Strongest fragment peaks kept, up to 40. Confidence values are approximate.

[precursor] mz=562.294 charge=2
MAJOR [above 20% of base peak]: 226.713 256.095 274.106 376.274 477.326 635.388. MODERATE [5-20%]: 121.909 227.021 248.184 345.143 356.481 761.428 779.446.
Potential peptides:
  (+42.01)-SSGAGSGTTK(+229.16): 0.90
PTMs: acetylation on the N-terminus and a TMT 6/10/11-plex tag on K10; Molecular formula: C42[13C]4H79N12[15N]O19; Monoisotopic mass: 1122.5720 Da; Explained intensity: 54%; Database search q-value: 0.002; Taxon: Arabidopsis thaliana; Measured neutral mass: 1122.573 Da
Assignments: 256.095 b3-18, 274.106 b3, 345.143 b4, 376.274 y1, 477.326 y2, 635.388 y4, 761.428 y6-18, 779.446 y6

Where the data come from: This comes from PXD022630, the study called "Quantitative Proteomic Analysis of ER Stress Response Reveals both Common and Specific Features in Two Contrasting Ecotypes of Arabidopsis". Taxon: Arabidopsis thaliana. Sample conditions: material: whole seedlings. Digestion: trypsin. Acquisition details: instrument Q Exactive, fragmentation HCD.